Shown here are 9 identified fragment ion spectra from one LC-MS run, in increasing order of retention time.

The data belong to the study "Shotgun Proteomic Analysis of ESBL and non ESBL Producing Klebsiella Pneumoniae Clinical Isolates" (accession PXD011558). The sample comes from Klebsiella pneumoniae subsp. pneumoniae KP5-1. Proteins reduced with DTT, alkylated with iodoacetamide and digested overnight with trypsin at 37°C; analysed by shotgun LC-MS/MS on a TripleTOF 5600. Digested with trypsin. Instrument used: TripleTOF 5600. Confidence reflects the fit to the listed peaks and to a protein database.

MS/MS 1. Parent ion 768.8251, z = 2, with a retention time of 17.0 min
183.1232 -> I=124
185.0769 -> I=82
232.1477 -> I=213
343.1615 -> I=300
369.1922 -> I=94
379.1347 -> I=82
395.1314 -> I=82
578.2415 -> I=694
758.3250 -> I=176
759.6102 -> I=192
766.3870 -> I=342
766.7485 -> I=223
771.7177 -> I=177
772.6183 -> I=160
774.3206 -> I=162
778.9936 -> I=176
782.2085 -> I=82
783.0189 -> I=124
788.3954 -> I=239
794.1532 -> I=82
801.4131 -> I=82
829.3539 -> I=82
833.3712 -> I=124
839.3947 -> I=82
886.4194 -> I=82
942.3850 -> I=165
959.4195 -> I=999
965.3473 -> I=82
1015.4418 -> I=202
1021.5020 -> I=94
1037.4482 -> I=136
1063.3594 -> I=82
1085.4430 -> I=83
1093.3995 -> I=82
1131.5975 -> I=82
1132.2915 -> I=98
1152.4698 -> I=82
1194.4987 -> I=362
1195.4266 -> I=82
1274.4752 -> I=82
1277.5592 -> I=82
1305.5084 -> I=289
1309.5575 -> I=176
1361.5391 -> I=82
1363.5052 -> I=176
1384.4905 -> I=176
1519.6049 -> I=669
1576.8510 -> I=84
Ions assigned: {"232.1477": "y2", "578.2415": "y5", "1194.4987": "y10", "1309.5575": "y11", "343.1615": "b3", "959.4195": "b8", "1305.5084": "b11", "1363.5052": "y12-17", "942.3850": "b8-17"}
Shortlist: {"RADC[Carbamidomethyl]VEIDGC[Carbamidomethyl]EGR": "90%"}
Precursor error: -6.5 ppm
Bonds covered: 4 of 12
Observed mass: 1535.636 Da
Order not shown by the fragments: R1-A2, C4-D8, G9-E11, G12-R13

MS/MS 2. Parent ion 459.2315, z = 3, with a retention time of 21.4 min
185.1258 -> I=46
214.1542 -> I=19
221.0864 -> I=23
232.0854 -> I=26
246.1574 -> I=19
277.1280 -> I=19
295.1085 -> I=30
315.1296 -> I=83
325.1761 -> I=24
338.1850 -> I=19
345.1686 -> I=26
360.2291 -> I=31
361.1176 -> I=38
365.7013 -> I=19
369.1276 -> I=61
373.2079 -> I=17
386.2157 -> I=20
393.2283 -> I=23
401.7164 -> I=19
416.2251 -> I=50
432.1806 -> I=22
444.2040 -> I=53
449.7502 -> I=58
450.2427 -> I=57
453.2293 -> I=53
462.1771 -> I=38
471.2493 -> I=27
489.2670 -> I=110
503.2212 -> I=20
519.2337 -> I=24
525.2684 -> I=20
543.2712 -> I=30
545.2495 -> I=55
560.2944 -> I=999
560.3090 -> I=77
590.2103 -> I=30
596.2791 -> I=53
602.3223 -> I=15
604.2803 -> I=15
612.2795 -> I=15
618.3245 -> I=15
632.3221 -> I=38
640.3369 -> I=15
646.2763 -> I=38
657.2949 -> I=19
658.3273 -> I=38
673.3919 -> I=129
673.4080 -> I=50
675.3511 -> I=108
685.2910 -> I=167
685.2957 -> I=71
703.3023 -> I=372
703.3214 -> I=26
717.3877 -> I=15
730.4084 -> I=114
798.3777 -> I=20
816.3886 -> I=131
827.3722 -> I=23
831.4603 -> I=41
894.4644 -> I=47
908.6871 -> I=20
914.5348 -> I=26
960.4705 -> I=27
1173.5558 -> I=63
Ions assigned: {"360.2291": "y3", "489.2670": "y4", "560.3090": "y5", "673.3919": "y6", "730.4084": "y7", "365.7013": "y7(2+)", "831.4603": "y8", "416.2251": "y8(2+)", "960.4705": "y9", "596.2791": "y11(2+)", "185.1258": "b2", "345.1686": "b3", "545.2495": "b5", "646.2763": "b6", "703.3023": "b7", "816.3886": "b8", "471.2493": "y4-18", "543.2712": "y5-17", "1173.5558": "y11-18", "685.2957": "b7-18", "798.3777": "b8-18", "453.2293": "precursor-18(3+)", "315.1296": "int AEN", "361.1176": "int C[Carbamidomethyl]AE"}
Shortlist: {"AIC[Carbamidomethyl]AETGIAENVK": "99%"}
Precursor error: -6.3 ppm
Bonds covered: 9 of 12
Observed mass: 1374.673 Da
Order not shown by the fragments: A1-I2, N11-K13

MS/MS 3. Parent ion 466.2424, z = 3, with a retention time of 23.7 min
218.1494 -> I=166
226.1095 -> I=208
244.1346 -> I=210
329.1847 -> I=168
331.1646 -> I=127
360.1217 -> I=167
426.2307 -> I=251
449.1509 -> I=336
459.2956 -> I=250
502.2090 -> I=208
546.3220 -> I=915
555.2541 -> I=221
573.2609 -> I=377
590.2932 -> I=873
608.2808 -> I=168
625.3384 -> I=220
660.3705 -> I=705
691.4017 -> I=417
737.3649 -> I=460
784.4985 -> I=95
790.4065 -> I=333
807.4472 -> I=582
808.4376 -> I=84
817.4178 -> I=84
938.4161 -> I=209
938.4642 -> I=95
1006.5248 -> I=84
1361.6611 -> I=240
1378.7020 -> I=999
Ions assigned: {"218.1494": "y2", "459.2956": "y4", "546.3220": "y5", "660.3705": "y6", "807.4472": "y7", "1006.5248": "y9", "244.1346": "b2", "590.2932": "b5", "737.3649": "b6", "938.4161": "b8", "329.1847": "y3-17", "790.4065": "y7-17", "573.2609": "b5-17", "808.4376": "y7 isotope"}
Shortlist: {"DKFAQFNSLQAK": "99%"}
Precursor error: -6.6 ppm
Bonds covered: 7 of 11
Observed mass: 1395.705 Da
Order not shown by the fragments: D1-K2, A4-Q5, L9-Q10, A11-K12

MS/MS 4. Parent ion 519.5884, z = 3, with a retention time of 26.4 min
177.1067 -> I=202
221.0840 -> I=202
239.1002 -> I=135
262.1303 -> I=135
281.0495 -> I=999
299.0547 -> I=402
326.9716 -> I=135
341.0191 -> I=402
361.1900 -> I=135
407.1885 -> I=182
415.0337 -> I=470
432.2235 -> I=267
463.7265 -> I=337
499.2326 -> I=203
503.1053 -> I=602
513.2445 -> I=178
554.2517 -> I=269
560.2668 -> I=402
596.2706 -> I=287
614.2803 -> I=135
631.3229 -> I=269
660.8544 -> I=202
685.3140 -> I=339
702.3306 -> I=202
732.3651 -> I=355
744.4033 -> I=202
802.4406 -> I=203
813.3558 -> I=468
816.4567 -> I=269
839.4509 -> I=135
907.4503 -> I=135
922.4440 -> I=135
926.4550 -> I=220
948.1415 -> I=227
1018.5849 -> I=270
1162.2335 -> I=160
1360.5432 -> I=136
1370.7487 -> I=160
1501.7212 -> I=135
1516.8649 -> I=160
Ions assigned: {"361.1900": "y3", "432.2235": "y4", "560.2668": "y5", "631.3229": "y6", "744.4033": "y7", "685.3140": "b6", "813.3558": "b7", "407.1885": "b7(2+)", "926.4550": "b8", "463.7265": "b8(2+)", "499.2326": "b9(2+)", "614.2803": "y6-17"}
Shortlist: {"THIMAMQLAQAADR": "90%"}
Precursor error: -10.6 ppm
Bonds covered: 6 of 13
Observed mass: 1555.743 Da
Order not shown by the fragments: T1-M6, A12-R14

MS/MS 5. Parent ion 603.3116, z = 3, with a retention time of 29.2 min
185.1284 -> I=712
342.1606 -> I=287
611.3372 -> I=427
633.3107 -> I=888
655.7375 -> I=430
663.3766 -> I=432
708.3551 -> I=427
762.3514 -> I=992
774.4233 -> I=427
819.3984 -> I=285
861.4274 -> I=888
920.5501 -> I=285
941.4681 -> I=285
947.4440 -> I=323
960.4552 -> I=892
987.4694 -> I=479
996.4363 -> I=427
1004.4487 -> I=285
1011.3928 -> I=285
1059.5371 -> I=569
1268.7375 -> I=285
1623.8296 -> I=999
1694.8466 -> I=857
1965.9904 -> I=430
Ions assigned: {"633.3107": "y6", "762.3514": "y7", "861.4274": "y8", "960.4552": "y9", "1059.5371": "y10", "1623.8296": "y15", "1694.8466": "y16", "185.1284": "b2"}
Shortlist: {"LAAQVEHVVVEGTGGWR": "90%"}
Precursor error: -13.7 ppm
Bonds covered: 7 of 16
Observed mass: 1806.913 Da
Order not shown by the fragments: A3-H7, G12-R17

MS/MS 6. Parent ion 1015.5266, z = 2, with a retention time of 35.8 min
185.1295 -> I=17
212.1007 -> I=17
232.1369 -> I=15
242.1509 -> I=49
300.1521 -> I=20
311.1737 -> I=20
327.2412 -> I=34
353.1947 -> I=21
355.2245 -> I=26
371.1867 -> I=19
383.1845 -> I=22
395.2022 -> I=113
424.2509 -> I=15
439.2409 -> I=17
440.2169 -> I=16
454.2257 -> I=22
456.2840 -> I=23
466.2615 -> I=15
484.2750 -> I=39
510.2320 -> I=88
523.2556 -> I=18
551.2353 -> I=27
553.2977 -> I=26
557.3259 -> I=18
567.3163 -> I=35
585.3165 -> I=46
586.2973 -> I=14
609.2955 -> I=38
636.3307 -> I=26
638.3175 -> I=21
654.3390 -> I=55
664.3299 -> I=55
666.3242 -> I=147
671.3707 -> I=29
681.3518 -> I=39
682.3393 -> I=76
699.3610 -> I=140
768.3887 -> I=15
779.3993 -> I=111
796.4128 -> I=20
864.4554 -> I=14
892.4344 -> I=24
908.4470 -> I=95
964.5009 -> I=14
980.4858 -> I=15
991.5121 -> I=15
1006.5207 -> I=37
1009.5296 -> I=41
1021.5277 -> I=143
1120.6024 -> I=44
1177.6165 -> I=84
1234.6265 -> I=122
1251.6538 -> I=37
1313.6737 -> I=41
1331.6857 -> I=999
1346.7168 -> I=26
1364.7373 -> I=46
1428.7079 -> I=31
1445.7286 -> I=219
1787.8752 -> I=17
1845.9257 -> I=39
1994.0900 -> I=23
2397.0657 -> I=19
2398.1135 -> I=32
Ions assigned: {"232.1369": "y2", "395.2022": "y3", "510.2320": "y4", "609.2955": "y5", "666.3242": "y6", "779.3993": "y7", "908.4470": "y8", "1021.5277": "y9", "1120.6024": "y10", "1177.6165": "y11", "1234.6265": "y12", "1331.6857": "y13", "1445.7286": "y14", "1845.9257": "y18", "185.1295": "b2", "242.1509": "b3", "355.2245": "b4", "484.2750": "b5", "585.3165": "b6", "699.3610": "b7", "796.4128": "b8", "1009.5296": "b11", "1251.6538": "b13", "1364.7373": "b14", "1313.6737": "y13-18", "1428.7079": "y14-17", "466.2615": "b5-18", "567.3163": "b6-18", "681.3518": "b7-18", "682.3393": "b7-17", "892.4344": "b10-18", "991.5121": "b11-18", "1346.7168": "b14-18", "327.2412": "a4", "456.2840": "a5", "557.3259": "a6", "671.3707": "a7", "1006.5207": "precursor-18(2+)", "212.1007": "int NP", "300.1521": "int GLE", "311.1737": "int PGGV", "371.1867": "int AGLE", "424.2509": "int PGGVL", "553.2977": "int PGGVLE"}
Shortlist: {"LAGLETNPGGVLELGVDYGR": "99%"}
Precursor error: -4.6 ppm
Bonds covered: 17 of 19
Observed mass: 2029.039 Da
Order not shown by the fragments: L1-A2, G19-R20

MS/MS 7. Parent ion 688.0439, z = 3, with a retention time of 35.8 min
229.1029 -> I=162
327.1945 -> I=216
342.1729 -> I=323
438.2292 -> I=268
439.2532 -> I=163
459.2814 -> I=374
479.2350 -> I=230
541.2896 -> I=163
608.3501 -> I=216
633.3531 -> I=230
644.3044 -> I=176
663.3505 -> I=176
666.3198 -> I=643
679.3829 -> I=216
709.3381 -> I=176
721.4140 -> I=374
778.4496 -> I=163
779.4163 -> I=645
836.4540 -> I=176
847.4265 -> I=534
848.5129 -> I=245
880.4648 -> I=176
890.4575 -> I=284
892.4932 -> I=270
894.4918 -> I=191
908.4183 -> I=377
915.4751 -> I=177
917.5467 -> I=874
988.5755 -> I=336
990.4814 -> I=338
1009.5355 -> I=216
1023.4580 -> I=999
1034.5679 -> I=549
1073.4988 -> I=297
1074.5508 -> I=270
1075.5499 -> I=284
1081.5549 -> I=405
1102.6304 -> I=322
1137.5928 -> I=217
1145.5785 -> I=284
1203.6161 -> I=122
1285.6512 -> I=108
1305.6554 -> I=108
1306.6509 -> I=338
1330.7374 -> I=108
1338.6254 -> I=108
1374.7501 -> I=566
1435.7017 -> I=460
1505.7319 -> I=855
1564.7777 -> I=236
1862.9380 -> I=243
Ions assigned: {"438.2292": "y4", "608.3501": "y6", "721.4140": "y7", "917.5467": "y9", "459.2814": "y9(2+)", "988.5755": "y10", "1102.6304": "y11", "1330.7374": "y13", "633.3531": "b6", "847.4265": "b8", "1074.5508": "b10", "1145.5785": "b11", "894.4918": "b17(2+)", "1075.5499": "b10 isotope"}
Shortlist: {"HPVDIAVDLNAPVLGLYGAK": "99%"}
Precursor error: -7.8 ppm
Bonds covered: 10 of 19
Observed mass: 2061.110 Da
Order not shown by the fragments: H1-A6, P12-V13, G15-L16, G18-K20

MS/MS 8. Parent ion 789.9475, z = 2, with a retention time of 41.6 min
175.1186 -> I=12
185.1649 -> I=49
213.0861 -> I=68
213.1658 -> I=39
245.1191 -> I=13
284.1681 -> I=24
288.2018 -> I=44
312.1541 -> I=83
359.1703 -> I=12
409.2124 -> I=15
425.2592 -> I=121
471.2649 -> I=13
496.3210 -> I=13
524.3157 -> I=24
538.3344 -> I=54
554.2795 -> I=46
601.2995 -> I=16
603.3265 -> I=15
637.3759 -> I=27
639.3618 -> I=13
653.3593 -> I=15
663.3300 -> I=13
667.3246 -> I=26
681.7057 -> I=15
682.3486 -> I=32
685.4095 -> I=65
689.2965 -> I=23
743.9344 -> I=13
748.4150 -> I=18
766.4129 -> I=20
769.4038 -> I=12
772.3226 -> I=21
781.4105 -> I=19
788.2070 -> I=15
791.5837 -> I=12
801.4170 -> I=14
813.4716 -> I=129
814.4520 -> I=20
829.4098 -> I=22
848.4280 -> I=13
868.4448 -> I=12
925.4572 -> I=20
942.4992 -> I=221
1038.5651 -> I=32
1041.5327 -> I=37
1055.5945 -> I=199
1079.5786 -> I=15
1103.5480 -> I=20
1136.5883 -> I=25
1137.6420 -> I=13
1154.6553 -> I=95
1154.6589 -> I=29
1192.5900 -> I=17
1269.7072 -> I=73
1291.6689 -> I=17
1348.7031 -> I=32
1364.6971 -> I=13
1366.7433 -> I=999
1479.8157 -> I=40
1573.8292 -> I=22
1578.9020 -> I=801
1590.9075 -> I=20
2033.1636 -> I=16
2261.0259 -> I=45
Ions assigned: {"175.1186": "y1", "288.2018": "y2", "425.2592": "y3", "538.3344": "y4", "685.4095": "y5", "813.4716": "y6", "942.4992": "y7", "1055.5945": "y8", "1154.6589": "y9", "1269.7072": "y10", "1366.7433": "y11", "1479.8157": "y12", "213.1658": "b2", "524.3157": "b5", "637.3759": "b6", "766.4129": "b7", "1041.5327": "b9", "1154.6553": "b10", "1291.6689": "b11", "925.4572": "y7-17", "1038.5651": "y8-17", "1348.7031": "y11-18", "748.4150": "b7-18", "1136.5883": "b10-18", "1137.6420": "b10-17", "185.1649": "a2", "781.4105": "precursor-17(2+)", "1578.9020": "precursor", "213.0861": "int PD", "312.1541": "int PDV", "554.2795": "int PDVLE"}
Shortlist: {"VLPDVLEQFIHLR": "99%"}
Precursor error: -7.9 ppm
Bonds covered: 12 of 12
Observed mass: 1577.880 Da
Order not shown by the fragments: none

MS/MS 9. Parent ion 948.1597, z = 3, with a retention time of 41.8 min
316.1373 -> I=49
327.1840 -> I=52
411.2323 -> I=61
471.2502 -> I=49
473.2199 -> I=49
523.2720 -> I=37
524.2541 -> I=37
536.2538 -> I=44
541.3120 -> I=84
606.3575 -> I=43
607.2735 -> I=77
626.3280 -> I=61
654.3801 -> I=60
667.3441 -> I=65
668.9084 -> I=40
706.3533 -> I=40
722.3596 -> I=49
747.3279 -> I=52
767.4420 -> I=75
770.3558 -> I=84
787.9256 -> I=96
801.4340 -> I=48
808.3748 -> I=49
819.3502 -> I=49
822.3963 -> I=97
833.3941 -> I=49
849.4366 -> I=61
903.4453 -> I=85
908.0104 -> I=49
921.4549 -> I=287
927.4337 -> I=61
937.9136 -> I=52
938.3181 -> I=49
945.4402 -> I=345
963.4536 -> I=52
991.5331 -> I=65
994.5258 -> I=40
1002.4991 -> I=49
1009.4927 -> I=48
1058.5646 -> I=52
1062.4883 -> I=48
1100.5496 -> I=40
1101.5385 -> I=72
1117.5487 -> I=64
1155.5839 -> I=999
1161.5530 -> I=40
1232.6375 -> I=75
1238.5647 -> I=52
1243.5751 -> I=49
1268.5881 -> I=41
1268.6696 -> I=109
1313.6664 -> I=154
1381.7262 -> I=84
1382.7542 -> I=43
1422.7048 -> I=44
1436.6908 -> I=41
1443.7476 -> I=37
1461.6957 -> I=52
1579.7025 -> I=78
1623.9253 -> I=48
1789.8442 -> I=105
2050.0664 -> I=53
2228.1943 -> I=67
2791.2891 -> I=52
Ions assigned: {"945.4402": "y9", "473.2199": "y9(2+)", "1058.5646": "y10", "1155.5839": "y11", "1268.6696": "y12", "1381.7262": "y13", "607.2735": "b5", "822.3963": "b7", "921.4549": "b8", "1232.6375": "b11", "1461.6957": "b13", "927.4337": "y9-18", "626.3280": "y12-17(2+)", "903.4453": "b8-18", "1101.5385": "b10-18", "1443.7476": "b13-18", "654.3801": "int PTITQL"}
Shortlist: {"FINTMSQVPTITQLLPLPASEDADLK": "90%"}
Precursor error: -9.2 ppm
Bonds covered: 9 of 25
Observed mass: 2841.457 Da
Order not shown by the fragments: F1-M5, S6-Q7, P9-I11, T12-Q13, P18-K26